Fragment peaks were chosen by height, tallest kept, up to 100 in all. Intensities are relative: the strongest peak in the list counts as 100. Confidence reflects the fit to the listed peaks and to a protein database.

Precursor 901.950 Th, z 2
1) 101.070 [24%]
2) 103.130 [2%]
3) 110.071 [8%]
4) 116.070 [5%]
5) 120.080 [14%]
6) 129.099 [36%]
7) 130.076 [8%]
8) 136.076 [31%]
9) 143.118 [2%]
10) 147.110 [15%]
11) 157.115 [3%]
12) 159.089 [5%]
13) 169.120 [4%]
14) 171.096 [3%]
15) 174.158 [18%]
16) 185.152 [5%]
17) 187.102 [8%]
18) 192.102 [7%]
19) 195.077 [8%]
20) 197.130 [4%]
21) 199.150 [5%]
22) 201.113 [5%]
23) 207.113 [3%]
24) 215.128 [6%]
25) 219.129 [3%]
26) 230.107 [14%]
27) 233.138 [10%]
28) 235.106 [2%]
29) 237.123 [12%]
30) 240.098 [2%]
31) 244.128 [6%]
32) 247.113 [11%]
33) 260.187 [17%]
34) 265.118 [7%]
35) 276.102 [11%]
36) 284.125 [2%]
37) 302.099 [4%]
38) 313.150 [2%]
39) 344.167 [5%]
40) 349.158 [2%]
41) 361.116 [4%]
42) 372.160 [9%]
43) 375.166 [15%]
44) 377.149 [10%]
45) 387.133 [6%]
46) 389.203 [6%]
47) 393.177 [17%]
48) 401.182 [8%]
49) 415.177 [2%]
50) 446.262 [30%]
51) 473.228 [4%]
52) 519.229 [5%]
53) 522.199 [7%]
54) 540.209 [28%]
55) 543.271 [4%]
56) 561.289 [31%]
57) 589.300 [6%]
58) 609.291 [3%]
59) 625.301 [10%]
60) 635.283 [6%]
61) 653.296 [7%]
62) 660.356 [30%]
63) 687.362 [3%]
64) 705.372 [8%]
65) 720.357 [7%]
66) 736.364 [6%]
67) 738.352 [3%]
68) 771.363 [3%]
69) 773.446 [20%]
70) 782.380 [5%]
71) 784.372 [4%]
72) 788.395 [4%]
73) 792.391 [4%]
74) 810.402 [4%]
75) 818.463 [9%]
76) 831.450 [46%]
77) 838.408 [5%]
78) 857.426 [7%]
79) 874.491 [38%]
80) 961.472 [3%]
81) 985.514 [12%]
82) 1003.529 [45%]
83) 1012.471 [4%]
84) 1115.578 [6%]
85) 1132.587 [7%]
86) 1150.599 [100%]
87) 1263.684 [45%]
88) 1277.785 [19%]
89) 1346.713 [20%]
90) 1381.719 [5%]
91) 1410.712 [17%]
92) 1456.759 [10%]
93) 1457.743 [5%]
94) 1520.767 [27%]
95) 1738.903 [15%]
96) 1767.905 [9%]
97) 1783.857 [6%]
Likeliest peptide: YTQM(ox)IFETIVDGEIK
Chance of being right: 0.99
Chemical formula: C81H127N17O27S; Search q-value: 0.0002; Peptide ends: one end was not made by the enzyme
Marked peaks: y1 (147.11); y4 (446.26); y5 (561.29); y6 (660.36); y7 (773.45); y8 (874.49); y9 (1003.53); y10 (1150.60); y11 (1263.68); y12 (1410.71); b2 (265.12); b3 (393.18); b4 (540.21); b5 (653.30); y5-H2O (543.27); y9-H2O (985.51); y10-H2O (1132.59); y12-CH4SO (1346.71); y13-H2O (1520.77); b3-H2O (375.17); b4-H2O (522.20); b5-CH4SO (589.30); b5-H2O (635.28); b6-CH4SO (736.36); a2 (237.12); a5 (625.30); QM(ox) internal (276.10); DGE internal (302.10); TQM(ox) internal (377.15); imm Q (101.07); imm F (120.08); imm Y (136.08)

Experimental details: Proteins were subjected to digestion with trypsin.